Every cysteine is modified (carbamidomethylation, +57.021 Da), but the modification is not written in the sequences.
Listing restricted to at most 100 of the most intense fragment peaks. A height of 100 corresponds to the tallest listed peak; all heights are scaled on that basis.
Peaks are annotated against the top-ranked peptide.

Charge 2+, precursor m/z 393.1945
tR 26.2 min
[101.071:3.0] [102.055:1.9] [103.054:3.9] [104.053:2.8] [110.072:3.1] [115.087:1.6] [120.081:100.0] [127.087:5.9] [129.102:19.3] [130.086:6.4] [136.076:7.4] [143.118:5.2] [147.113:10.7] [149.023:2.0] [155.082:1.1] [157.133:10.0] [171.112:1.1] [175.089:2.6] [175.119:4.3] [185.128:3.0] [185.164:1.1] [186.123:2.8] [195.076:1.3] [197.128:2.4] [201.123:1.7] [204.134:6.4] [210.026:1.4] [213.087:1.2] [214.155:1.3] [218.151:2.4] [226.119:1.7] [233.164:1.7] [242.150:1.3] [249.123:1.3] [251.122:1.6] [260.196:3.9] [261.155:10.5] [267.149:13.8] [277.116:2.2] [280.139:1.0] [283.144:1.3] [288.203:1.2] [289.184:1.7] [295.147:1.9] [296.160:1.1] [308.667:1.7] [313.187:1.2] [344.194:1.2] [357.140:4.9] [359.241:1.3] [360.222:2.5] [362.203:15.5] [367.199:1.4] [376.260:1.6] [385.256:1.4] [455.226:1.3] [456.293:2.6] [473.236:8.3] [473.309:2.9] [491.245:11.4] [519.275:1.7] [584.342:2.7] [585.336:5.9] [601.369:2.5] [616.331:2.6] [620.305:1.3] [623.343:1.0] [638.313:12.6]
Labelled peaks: imm E at 102.06, imm F at 120.08, y1-H2O at 129.10, y1-NH3 at 130.09, y1 at 147.11, y2-H2O at 186.12, y2 at 204.13, internal FE-CO at 249.12, y3 at 261.16, a2 at 267.15, internal FE at 277.12, b2 at 295.15, y4-H2O at 344.19, y4 at 362.20, y5-H2O at 473.24, y5 at 491.25, y6-H2O at 620.31, y6 at 638.31
Peptide call: FFETGGK
Assignment confidence: almost certain
Modified residues: none
Chemical formula: C37H52N8O11
Theoretical neutral mass: 784.3756 Da
Intensity explained: 64%
Bond coverage: 6 of 6
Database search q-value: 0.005
Observed mass: 784.374 Da

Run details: Digest: trypsin. Source instrument: Q Exactive.